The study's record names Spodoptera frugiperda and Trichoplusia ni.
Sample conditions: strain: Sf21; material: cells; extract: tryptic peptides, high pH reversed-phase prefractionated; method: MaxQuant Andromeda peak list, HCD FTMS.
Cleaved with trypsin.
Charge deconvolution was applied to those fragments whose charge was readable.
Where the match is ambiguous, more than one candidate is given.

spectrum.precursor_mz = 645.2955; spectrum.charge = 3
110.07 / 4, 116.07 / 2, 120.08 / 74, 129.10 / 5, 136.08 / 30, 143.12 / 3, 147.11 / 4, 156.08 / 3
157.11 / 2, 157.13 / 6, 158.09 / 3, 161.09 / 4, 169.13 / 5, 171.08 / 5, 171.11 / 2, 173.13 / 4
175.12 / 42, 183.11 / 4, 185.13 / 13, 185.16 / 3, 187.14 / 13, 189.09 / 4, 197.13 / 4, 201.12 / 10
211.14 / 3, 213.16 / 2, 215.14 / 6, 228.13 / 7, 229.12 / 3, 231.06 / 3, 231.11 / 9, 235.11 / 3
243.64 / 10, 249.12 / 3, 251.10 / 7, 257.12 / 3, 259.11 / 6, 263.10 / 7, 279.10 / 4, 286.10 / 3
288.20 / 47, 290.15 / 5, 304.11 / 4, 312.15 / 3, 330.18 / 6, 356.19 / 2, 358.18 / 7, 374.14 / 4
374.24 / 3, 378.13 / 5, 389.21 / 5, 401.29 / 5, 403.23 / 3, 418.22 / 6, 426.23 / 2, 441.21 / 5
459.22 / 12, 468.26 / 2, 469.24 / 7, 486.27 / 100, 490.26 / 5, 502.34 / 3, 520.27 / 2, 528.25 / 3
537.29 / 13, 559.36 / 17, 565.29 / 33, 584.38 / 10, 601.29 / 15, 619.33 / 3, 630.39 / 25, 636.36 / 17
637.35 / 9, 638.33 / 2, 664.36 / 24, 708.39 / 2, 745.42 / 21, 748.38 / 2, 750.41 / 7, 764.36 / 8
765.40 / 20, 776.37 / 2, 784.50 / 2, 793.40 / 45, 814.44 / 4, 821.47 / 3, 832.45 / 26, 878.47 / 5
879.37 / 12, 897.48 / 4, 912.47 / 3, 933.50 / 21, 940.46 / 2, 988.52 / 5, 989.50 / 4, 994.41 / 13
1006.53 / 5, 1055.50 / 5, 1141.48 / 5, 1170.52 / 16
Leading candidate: RGFGFVEFDDYDPVDR (99%)
Mods: none
Chemical formula: C88H120N22O28
Precursor error: +0.2 ppm
Matched intensity: 57%
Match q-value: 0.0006
Annotation: 486.27 = y4, 120.08 = immonium F, 793.40 = b7, 175.12 = y1, 565.29 = b5, 136.08 = immonium Y, 664.36 = b6, 765.40 = a7, 636.36 = a6, 1170.52 = b10, 601.29 = y5, 994.41 = y8, 537.29 = a5, 243.64 = y4++, 201.12 = internal VE-CO, 764.36 = y6, 263.10 = internal FD, 251.10 = internal DY-CO, 469.24 = y4-NH3, 418.22 = b4, 1141.48 = y9, 1055.50 = b9, 378.13 = internal FDD, 290.15 = y2, 389.21 = y3, 169.13 = internal PV-CO, 279.10 = internal DY, 197.13 = internal PV, 912.47 = a8, 231.06 = internal DD, 312.15 = internal DPV, 229.12 = internal VE, 235.11 = internal FD-CO, 158.09 = y1-NH3, 528.25 = b9++, 157.11 = y1-H2O, 940.46 = b8, 776.37 = b7-NH3, 468.26 = y4-H2O